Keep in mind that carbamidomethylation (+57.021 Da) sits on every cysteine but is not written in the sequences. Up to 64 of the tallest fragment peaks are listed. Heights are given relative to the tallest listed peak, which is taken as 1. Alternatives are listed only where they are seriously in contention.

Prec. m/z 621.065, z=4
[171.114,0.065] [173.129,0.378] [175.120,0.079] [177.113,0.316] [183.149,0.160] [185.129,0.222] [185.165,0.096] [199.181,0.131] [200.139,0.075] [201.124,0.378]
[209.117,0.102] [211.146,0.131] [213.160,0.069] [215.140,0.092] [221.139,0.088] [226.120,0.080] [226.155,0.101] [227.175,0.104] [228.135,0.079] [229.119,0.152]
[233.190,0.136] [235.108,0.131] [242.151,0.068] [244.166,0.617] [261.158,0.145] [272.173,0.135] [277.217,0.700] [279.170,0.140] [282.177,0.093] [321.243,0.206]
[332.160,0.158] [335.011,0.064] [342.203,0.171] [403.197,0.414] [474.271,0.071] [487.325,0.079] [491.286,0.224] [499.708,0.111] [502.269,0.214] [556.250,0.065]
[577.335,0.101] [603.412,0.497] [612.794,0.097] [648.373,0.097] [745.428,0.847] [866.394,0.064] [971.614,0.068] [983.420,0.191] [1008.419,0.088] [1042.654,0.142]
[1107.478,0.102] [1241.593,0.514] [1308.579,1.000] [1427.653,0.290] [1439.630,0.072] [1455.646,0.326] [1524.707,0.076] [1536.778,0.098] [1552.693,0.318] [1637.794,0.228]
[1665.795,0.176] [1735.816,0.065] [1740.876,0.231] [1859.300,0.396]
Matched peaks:
244.166,y2 +PK
577.335,y5 +YAV
648.373,y6 +A
745.428,y7 +P
1536.778,y14
185.129,b2 +IA
474.271,b5 +AFA
1308.579,b13
1455.646,b14 +F
1552.693,b15 +P
1665.795,b16 +L
226.155,y2-H2O
1427.653,a14
1524.707,a15
1637.794,a16
242.151,internal AAV
332.160,internal PAY
403.197,internal APAY
502.269,internal PAYAV
Assignment: IAAFADAAVDPIDFPLAPAYAVPK and a calcium ion in place of two protons (+37.947 Da), position not fixed by the fragments
P(correct): 0.40

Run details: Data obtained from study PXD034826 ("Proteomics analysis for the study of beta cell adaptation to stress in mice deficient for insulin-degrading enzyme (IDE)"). The material is from Mus musculus. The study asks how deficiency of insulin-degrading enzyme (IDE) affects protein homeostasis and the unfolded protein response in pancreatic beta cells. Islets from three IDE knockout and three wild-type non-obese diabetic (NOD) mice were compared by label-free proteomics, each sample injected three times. Conditions of this sample: strain: NOD; material: pancreatic islets. Digestion of the proteins employed trypsin. Mass spectrometer: timsTOF. Processing: isotope clusters collapsed and converted to charge 1; other peaks left as measured.